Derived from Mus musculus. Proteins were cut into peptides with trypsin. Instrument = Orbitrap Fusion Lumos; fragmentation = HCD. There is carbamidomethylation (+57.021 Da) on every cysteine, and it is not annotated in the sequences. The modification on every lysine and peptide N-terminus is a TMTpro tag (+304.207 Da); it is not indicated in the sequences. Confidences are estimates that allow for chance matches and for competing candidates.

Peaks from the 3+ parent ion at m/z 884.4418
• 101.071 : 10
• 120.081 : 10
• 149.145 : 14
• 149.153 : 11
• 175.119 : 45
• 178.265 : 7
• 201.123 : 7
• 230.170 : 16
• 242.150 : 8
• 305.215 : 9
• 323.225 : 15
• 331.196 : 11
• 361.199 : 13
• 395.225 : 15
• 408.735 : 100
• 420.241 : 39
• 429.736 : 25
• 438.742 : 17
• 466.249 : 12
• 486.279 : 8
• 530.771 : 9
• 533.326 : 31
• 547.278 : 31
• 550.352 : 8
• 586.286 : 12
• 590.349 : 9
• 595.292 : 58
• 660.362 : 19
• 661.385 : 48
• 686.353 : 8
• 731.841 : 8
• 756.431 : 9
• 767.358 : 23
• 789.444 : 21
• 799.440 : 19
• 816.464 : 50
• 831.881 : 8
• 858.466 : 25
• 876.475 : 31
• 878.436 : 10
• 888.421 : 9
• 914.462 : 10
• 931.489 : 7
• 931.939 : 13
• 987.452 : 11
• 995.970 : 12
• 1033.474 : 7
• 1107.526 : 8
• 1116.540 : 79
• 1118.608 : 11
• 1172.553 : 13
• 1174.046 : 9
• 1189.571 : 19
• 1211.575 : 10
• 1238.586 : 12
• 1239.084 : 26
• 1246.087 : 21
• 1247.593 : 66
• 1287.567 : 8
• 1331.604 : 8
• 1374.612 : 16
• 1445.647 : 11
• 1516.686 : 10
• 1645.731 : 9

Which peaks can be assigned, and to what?
y1 = 175.12; y2 = 361.20; y3 = 547.28; y5 = 816.46; y5^2 = 408.74; y6 = 931.49; y6^2 = 466.25; y7^2 = 530.77; y8 = 1189.57; y8^2 = 595.29; y11^2 = 731.84; y12^2 = 767.36; y13^2 = 831.88; y14^2 = 888.42; y15^2 = 931.94; y16^2 = 995.97; y18^2 = 1116.54; b1 = 420.24; b2 = 533.33; b3 = 661.39; b4 = 789.44; b5 = 876.48; b7 = 1118.61; y4-NH3 = 686.35; y5-NH3 = 799.44; y6-NH3 = 914.46; y8-NH3 = 1172.55; y8-H2O^2 = 586.29; y9-NH3 = 1287.57; y10-NH3 = 1374.61; y11-NH3 = 1445.65; y12-NH3 = 1516.69; y13-NH3 = 1645.73; y16-NH3^2 = 987.45; y18-H2O^2 = 1107.53; b5-H2O = 858.47; parent-H2O^3 = 878.44; internal SI = 201.12; internal LQ = 242.15; imm Q = 101.07; cleaved tag = 305.22

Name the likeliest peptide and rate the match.
DLQQSIEAASDEEDLRWWR (prob. 99%)

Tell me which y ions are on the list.
y1, y2, y3, y5, y6, y7, y8, y11, y12, y13, y14, y15, y16 and y18.

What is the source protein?
Protein kinase C and casein kinase II substrate protein 3 (Pacsin3, Q99JB8), residues 267 to 285.

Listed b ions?
b1, b2, b3, b4, b5 and b7.

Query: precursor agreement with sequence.
By calculation the m/z is 884.4389, which means an error of +3.3 ppm.